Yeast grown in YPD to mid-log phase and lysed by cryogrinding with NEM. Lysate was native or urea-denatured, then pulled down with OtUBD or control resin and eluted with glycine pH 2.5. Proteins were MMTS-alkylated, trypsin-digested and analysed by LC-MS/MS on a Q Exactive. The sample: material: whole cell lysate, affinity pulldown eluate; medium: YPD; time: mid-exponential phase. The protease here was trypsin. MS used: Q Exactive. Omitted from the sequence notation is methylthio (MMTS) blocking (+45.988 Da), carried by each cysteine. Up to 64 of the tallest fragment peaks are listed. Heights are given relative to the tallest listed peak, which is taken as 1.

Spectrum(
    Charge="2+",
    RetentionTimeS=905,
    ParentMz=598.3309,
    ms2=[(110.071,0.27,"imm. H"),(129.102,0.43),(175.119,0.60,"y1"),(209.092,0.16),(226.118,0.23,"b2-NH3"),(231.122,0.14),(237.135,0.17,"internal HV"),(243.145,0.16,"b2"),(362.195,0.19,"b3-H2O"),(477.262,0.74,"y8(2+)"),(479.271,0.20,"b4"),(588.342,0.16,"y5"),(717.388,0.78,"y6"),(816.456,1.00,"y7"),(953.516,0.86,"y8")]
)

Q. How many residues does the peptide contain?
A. Length: 10 residues.

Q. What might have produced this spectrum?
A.
#1 NKHVEAVKDR (confidence 99%)

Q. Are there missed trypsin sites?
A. The sequence shows 2: after K2 and K8.